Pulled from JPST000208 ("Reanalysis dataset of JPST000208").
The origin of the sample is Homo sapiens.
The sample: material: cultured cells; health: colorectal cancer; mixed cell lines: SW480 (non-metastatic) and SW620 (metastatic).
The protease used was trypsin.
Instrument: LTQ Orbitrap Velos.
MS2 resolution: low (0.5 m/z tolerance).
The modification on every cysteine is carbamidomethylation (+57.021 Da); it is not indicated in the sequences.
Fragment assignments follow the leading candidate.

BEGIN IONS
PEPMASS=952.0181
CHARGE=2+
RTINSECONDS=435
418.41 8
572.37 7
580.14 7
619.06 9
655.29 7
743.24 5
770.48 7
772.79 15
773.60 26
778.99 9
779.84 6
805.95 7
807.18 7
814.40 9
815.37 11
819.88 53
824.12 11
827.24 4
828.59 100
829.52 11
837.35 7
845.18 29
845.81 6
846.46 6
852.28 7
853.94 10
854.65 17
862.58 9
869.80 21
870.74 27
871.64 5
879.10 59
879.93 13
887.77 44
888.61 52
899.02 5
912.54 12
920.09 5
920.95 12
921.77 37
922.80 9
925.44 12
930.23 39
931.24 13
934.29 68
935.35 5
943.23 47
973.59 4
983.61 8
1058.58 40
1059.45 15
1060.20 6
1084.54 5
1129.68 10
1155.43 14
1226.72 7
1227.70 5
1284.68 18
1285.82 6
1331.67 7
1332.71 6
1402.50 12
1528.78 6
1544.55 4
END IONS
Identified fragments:
619.06: y6
845.18: y8
1129.68: y10
1331.67: y12
1402.50: y13
1544.55: y15
772.79: y15^2+
837.35: y16^2+
887.77: y17^2+
930.23: b9
1058.58: b10
1155.43: b11
1284.68: b12
778.99: b15^2+
827.24: y8-18
655.29: b7-18
828.59: b16^2+ or y16-18^2+
879.10: b17^2+ or y17-18^2+
943.23: precursor-18^2+
931.24: b9 M+1
1059.45: b10 M+1
1285.82: b12 M+1
1332.71: y12 M+1
Assignment: KTEAAATTRKPESNAVTK - confident, 99%
Mods: none | Formula: C79H139N25O29 | Precursor error: +2.4 ppm | Intensity explained: 48% | Species: Homo sapiens